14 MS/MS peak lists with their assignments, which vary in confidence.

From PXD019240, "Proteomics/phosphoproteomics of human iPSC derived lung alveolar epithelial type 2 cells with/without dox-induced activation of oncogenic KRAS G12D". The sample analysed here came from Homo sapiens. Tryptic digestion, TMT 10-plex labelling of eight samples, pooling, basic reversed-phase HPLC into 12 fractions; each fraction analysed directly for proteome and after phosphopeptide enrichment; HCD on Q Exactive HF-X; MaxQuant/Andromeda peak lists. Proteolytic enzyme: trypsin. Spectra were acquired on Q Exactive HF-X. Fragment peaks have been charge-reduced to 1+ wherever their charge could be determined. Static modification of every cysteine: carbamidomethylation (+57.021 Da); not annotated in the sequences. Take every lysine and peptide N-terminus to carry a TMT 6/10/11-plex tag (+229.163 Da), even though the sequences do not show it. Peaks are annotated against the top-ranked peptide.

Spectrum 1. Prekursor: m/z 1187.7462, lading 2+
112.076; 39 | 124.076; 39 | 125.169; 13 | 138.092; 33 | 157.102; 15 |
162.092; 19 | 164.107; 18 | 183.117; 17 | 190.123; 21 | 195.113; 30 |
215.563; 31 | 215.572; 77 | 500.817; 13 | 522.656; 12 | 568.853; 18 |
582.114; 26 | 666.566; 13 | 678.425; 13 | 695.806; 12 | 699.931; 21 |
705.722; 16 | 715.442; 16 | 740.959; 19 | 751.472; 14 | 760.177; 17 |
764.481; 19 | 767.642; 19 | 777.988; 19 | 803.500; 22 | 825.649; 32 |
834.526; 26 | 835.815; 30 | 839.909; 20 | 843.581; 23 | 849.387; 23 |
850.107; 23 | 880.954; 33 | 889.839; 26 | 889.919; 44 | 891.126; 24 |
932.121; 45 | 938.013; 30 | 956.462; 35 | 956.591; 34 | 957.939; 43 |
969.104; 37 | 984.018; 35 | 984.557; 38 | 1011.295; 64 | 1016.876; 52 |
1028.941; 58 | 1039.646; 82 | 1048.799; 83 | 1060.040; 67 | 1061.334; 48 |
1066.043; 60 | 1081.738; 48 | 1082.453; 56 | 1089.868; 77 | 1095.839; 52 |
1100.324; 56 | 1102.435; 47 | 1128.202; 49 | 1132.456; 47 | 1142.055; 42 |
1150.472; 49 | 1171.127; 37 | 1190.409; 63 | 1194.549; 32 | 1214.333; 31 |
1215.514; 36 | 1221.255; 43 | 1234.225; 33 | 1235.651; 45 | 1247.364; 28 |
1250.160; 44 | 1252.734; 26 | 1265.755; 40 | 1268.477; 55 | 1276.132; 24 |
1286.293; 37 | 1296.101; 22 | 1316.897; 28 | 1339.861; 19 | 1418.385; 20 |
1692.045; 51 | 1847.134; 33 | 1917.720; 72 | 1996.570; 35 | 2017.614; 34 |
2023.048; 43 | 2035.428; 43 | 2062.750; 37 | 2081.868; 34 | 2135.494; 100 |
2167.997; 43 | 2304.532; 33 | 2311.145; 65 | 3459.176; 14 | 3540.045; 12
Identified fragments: nothing assigned
Proposed peptides: not identified

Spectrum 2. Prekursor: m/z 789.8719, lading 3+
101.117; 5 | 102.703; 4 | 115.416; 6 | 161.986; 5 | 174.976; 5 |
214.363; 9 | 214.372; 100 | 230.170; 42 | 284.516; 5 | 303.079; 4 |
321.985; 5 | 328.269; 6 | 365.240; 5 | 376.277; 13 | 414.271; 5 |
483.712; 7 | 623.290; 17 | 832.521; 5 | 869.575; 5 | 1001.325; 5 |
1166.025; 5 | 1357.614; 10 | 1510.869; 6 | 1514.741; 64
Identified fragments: nothing assigned
Proposed peptides: no peptide assigned

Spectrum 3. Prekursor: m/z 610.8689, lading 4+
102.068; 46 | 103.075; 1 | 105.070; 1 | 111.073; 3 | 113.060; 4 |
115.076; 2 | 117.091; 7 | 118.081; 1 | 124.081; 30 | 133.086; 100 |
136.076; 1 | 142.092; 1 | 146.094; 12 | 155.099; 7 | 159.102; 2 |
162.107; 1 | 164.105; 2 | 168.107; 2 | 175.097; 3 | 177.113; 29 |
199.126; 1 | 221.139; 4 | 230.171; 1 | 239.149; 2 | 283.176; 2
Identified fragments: nothing assigned
Proposed peptides: none found

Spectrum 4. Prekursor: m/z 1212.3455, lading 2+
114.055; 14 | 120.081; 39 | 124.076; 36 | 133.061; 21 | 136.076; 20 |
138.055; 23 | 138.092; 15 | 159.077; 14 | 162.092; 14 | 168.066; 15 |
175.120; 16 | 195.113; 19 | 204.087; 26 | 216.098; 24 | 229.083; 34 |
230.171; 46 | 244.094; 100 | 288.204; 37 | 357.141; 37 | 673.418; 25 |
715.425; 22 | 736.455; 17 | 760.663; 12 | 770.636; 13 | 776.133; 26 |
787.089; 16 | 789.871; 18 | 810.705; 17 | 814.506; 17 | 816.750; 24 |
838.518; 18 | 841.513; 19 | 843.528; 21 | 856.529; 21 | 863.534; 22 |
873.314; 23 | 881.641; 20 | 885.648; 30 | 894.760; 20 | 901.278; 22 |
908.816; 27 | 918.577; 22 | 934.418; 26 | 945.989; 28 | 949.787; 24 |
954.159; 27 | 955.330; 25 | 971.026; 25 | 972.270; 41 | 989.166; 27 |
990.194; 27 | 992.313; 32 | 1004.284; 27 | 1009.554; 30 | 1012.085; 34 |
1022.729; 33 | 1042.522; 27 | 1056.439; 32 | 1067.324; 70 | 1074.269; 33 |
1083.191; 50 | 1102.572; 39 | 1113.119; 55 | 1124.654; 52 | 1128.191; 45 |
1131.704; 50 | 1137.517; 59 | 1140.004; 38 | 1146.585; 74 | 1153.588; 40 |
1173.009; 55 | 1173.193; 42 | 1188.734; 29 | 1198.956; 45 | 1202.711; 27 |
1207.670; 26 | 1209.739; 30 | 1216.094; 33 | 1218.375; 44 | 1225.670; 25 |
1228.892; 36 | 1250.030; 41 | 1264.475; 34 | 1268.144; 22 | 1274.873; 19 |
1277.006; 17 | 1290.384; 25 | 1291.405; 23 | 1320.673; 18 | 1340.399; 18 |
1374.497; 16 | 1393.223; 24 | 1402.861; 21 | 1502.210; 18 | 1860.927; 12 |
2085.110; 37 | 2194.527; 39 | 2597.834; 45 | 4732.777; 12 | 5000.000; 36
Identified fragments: nothing assigned
Proposed peptides: no reliable match

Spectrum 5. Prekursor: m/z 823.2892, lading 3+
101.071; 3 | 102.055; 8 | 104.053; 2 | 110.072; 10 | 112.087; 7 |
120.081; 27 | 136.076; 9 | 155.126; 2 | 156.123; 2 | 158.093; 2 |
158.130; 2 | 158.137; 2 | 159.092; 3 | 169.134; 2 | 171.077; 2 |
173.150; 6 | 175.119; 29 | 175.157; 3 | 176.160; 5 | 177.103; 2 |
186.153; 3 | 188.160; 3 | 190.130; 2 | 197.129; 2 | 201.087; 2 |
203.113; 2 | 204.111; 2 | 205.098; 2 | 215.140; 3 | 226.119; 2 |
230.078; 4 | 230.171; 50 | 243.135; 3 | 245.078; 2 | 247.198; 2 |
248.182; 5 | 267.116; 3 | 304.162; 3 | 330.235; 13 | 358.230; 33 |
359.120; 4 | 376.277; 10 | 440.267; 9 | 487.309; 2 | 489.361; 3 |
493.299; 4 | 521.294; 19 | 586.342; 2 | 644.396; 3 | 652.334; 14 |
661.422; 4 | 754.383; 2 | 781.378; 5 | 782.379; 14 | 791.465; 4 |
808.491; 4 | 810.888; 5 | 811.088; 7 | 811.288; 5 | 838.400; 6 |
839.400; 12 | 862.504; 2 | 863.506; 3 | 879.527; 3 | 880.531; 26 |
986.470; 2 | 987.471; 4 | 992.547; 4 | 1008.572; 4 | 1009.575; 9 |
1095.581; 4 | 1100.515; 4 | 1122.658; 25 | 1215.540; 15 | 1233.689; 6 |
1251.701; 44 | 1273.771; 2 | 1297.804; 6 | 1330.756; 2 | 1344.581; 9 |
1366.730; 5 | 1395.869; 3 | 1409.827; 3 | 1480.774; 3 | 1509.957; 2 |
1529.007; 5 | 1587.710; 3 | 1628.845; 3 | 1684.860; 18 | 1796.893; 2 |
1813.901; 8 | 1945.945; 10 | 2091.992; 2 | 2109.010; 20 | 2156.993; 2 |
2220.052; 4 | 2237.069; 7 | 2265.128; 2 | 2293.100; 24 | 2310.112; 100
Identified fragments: nothing assigned
Proposed peptides: no confident match

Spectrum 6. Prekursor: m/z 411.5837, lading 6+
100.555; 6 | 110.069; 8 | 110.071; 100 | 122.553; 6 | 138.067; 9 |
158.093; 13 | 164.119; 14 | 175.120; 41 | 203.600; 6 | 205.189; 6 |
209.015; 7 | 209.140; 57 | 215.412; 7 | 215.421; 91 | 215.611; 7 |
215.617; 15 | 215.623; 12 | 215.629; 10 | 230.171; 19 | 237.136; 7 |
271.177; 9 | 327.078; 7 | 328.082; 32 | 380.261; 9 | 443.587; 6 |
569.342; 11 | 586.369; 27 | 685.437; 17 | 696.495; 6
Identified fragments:
mz,ion
175.120,y(1) +R
586.369,y(5)
569.342,b(3) +EPL
158.093,y(1)-NH3
271.177,y(2)-NH3
230.171,intact tag
Proposed peptides:
  EPLCPLLLVGFSLPLARALR	toss-up, 60%

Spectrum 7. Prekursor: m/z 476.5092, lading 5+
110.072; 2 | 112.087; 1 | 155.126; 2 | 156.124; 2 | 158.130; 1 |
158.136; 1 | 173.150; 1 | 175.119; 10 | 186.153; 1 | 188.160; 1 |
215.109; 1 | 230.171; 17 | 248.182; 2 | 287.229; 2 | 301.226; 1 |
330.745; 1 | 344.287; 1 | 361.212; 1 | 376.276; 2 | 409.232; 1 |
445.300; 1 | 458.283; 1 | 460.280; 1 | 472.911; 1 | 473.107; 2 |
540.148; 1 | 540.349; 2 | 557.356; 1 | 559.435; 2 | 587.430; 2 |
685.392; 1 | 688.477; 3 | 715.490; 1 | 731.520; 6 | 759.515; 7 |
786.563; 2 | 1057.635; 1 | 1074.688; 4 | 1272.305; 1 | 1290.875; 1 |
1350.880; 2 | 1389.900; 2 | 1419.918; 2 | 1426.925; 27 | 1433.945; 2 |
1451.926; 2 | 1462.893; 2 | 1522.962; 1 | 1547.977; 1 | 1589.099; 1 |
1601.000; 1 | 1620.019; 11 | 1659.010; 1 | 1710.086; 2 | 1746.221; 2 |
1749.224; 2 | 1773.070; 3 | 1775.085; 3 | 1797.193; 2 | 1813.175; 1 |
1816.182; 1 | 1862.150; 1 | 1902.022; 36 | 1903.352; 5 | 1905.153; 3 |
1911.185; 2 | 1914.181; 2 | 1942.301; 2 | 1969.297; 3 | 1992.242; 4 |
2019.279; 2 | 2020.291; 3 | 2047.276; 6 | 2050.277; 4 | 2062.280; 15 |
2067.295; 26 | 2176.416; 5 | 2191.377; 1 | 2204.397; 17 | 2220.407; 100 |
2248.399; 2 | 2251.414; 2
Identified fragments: nothing assigned
Proposed peptides: no peptide assigned

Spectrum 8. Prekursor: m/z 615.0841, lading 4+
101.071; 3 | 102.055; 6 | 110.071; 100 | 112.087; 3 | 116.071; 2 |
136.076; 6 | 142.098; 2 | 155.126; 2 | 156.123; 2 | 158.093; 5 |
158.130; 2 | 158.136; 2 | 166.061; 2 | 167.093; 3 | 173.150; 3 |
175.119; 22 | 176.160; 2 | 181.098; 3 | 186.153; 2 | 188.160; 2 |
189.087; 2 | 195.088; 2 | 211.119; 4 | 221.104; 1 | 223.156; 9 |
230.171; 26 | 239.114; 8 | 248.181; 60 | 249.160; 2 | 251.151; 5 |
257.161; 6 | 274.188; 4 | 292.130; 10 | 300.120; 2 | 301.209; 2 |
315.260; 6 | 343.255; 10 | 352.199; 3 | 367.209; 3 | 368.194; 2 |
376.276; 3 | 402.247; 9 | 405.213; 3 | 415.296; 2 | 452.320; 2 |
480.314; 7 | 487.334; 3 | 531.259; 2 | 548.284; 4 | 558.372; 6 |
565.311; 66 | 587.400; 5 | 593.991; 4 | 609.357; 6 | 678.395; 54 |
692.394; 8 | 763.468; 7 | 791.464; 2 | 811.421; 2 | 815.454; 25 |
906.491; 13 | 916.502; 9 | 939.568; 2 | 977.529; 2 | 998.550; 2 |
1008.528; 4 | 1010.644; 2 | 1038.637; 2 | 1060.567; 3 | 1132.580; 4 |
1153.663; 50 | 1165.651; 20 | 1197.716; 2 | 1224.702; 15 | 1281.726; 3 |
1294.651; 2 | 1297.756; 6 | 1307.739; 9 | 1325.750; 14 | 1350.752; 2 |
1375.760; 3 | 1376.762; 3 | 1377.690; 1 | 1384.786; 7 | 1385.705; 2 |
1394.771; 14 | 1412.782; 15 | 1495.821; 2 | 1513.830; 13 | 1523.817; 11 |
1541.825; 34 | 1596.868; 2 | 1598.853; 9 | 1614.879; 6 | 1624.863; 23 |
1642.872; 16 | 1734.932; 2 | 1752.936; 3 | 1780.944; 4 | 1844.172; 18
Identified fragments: nothing assigned
Proposed peptides: none found

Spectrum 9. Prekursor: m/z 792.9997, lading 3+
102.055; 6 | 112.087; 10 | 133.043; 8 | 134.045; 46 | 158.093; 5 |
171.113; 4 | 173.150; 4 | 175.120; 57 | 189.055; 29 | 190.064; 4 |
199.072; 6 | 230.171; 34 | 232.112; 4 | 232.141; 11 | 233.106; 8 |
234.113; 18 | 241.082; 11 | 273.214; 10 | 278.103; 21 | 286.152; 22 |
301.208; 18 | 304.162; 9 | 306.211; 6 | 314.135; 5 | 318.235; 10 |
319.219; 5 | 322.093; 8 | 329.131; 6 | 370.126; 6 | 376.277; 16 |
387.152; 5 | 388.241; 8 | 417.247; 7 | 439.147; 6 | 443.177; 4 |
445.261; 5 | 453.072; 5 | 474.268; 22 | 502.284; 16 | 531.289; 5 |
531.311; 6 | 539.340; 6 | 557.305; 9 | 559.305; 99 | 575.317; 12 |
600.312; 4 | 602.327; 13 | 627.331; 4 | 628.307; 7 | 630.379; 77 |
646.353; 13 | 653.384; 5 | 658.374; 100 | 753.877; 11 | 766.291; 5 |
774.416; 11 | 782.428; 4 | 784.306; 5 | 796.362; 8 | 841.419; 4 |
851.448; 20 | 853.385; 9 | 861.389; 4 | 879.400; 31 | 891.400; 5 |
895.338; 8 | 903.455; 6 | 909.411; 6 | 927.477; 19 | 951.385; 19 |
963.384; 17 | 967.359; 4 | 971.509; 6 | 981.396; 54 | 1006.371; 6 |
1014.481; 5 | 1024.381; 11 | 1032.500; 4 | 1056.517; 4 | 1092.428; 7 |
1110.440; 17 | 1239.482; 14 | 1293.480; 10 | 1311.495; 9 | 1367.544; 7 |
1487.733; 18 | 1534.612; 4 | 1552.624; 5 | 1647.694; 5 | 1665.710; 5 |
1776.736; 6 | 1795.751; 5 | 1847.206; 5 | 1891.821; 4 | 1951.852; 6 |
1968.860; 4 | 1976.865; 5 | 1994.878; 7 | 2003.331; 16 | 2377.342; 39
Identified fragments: nothing assigned
Proposed peptides: no peptide assigned

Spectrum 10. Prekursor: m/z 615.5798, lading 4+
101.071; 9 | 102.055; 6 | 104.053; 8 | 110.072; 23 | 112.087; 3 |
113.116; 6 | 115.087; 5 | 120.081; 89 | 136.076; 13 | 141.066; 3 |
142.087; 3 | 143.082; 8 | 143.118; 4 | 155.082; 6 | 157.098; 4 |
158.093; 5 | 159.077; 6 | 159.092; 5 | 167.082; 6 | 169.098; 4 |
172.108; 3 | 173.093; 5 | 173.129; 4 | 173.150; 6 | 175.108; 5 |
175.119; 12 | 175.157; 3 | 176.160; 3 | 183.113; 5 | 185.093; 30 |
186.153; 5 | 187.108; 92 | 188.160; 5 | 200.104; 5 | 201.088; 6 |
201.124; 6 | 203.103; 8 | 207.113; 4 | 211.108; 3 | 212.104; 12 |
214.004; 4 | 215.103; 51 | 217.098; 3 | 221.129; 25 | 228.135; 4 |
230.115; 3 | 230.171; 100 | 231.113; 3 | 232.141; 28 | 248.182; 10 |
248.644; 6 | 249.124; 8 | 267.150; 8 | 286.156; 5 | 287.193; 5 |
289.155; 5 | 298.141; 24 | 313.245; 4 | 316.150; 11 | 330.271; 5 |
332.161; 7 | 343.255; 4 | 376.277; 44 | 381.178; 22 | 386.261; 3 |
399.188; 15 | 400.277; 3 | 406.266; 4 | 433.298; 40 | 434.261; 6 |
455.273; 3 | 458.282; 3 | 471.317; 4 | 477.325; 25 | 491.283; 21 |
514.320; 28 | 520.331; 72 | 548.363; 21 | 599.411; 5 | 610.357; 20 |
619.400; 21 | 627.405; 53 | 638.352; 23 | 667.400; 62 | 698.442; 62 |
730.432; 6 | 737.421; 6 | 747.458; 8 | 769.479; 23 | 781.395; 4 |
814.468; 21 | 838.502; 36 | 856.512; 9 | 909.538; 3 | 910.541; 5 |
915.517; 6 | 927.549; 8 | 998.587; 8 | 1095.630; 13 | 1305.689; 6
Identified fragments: nothing assigned
Proposed peptides: no reliable match

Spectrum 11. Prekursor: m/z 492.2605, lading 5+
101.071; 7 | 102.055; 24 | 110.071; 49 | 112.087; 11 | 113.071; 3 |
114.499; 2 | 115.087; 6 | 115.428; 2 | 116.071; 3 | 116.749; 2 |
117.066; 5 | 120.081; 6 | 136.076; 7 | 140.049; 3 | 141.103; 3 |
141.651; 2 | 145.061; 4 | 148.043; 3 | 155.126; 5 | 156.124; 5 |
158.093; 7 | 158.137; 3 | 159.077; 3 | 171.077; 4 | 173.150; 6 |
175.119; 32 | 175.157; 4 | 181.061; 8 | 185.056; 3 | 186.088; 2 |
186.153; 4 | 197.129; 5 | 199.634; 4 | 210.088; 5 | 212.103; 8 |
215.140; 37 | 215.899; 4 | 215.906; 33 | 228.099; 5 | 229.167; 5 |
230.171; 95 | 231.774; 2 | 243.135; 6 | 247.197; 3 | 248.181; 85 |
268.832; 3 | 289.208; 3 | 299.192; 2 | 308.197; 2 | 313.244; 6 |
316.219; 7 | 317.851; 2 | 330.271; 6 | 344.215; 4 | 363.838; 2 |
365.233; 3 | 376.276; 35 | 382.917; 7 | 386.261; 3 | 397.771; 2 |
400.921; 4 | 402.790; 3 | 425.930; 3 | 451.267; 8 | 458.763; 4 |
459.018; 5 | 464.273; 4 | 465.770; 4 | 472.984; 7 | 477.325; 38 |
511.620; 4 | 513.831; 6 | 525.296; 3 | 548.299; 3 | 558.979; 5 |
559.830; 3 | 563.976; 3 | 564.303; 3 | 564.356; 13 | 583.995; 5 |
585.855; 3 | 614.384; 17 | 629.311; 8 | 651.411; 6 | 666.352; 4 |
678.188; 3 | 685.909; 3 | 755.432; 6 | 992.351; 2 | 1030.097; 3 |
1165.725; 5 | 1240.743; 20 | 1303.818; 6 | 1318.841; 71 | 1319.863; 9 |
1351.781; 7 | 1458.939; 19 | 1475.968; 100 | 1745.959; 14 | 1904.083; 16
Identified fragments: nothing assigned
Proposed peptides: unassigned

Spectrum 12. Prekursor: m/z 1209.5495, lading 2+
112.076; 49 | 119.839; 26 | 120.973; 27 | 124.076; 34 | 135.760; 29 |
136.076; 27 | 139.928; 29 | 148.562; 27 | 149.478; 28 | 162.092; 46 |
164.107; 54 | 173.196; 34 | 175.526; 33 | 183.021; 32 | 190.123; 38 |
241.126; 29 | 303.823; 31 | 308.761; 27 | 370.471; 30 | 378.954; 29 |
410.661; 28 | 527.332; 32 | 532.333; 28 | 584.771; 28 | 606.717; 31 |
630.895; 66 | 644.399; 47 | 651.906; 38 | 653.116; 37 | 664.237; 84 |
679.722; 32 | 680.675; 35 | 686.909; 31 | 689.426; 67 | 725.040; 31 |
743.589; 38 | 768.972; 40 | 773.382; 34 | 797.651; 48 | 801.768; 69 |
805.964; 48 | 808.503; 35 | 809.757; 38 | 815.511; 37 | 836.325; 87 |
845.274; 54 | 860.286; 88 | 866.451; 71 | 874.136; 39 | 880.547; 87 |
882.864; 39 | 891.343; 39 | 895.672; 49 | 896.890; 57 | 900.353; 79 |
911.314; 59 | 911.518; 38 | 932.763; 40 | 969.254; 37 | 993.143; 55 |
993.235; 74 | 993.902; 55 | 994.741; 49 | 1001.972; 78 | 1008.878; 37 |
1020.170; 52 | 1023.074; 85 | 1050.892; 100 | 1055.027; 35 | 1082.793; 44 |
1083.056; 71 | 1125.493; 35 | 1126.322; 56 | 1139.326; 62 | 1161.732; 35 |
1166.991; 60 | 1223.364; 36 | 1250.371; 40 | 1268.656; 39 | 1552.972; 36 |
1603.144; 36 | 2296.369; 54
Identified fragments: nothing assigned
Proposed peptides: unknown

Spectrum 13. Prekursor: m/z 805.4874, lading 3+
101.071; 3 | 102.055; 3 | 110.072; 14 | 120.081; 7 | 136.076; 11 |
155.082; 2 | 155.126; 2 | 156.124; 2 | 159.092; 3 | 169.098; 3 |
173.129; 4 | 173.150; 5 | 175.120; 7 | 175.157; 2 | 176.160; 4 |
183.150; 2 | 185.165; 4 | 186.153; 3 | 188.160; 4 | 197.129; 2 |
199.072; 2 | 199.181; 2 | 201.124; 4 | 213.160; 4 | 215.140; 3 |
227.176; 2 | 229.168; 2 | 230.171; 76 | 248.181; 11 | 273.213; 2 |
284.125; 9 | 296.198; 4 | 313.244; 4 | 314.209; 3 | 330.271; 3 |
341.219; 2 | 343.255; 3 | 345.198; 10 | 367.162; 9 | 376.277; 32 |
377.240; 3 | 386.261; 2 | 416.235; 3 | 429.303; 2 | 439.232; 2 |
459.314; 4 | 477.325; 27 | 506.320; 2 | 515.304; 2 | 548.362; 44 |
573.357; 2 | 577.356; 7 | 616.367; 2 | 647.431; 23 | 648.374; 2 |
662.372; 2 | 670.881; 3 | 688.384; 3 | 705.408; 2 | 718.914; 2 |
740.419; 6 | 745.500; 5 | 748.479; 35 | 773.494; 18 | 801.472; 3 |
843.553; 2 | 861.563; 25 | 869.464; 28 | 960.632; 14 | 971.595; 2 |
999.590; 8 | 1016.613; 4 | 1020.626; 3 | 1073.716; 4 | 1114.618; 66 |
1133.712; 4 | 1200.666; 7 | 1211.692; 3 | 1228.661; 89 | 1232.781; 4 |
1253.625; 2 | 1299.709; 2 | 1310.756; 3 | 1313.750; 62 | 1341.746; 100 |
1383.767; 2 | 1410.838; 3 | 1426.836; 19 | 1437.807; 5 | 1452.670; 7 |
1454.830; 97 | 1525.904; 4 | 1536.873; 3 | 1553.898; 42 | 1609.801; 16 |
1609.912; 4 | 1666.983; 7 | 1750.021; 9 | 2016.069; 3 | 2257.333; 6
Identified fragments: nothing assigned
Proposed peptides: unassigned

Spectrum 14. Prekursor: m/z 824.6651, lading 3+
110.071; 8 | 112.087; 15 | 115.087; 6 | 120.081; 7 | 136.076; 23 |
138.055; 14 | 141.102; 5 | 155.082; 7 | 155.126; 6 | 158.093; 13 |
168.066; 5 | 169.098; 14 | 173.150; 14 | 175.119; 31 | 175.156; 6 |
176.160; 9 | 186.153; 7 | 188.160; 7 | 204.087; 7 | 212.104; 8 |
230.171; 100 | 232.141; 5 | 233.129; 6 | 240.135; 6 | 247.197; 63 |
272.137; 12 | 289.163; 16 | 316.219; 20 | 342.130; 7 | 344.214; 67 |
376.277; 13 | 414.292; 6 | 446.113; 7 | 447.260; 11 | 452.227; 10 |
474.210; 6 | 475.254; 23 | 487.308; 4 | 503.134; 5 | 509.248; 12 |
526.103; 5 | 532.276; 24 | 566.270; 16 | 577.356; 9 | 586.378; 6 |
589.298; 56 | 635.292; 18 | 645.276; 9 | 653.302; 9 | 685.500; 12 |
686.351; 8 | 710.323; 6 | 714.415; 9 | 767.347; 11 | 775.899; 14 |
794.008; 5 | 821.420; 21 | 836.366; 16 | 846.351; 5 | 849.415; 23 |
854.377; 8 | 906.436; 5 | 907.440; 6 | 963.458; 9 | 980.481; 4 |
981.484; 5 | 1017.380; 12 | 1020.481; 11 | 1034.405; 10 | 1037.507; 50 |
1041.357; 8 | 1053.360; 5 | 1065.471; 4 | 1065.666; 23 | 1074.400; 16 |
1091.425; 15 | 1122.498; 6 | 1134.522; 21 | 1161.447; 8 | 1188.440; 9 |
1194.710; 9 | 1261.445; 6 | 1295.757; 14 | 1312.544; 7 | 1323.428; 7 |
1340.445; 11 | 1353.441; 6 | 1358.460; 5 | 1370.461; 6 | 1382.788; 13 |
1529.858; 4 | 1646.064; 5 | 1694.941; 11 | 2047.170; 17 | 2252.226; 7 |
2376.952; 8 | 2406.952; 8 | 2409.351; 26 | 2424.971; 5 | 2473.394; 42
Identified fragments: nothing assigned
Proposed peptides: none found